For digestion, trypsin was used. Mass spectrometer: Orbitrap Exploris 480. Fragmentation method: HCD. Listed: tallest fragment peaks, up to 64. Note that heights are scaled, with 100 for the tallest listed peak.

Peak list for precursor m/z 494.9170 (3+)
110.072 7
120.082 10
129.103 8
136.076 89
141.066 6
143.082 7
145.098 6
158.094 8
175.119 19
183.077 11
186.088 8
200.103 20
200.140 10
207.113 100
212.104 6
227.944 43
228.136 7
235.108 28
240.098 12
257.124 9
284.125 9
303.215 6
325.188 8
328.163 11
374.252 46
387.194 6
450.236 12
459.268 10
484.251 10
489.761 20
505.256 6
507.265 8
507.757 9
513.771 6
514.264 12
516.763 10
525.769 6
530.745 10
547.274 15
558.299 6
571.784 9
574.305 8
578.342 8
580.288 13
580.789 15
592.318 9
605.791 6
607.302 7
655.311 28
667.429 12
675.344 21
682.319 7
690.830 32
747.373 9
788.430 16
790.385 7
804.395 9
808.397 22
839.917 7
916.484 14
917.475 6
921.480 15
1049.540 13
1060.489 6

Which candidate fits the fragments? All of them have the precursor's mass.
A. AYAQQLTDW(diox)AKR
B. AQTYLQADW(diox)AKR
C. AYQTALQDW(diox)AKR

AYAQQLTDW(diox)AKR (A). Matched fragment ions of the b and y series: 9 for A, 5 for B and 5 for C.

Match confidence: 90%
Fragment assignments: 136.076 imm. Y, 158.094 y(1)-17, 175.119 y(1), 200.103 internal AQ, 200.140 internal AK, 207.113 a(2), 235.108 b(2), 257.124 internal QQ, 303.215 y(2), 328.163 internal AQQ, 374.252 y(3), 516.763 y(8)-17^2+, 580.789 y(9)-17^2+, 592.318 y(4), 675.344 b(6), 790.385 y(6)-18, 808.397 y(6), 921.480 y(7), 1049.540 y(8)